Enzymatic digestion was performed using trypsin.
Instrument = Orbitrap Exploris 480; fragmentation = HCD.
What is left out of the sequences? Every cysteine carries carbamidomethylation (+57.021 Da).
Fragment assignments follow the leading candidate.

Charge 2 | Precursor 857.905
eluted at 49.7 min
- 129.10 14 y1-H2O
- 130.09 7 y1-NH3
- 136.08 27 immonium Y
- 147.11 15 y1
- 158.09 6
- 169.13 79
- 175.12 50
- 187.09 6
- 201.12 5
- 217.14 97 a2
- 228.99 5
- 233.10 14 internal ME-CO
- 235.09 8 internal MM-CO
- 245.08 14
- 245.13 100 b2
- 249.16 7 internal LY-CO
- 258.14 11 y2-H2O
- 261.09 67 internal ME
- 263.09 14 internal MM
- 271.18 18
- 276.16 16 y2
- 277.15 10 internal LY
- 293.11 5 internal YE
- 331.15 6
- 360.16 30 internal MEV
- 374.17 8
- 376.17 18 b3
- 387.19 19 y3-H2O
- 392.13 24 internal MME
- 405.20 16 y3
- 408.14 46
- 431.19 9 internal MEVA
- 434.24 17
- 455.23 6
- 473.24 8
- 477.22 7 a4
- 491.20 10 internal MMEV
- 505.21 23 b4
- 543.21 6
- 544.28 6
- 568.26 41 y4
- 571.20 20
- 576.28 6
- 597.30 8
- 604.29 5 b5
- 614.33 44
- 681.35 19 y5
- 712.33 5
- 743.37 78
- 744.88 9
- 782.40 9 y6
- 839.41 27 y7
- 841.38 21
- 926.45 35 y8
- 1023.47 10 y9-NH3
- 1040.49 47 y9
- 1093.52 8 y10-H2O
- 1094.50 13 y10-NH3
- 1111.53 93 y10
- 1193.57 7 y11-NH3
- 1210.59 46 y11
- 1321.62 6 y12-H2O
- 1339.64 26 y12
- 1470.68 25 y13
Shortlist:
#1 LMMEVANSGTLYEEK (0.99)
Modifications: none
Molecular formula: C73H119N17O26S2
Share of listed intensity explained: 67%
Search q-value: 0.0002
Residues the ladder does not order: L1-M2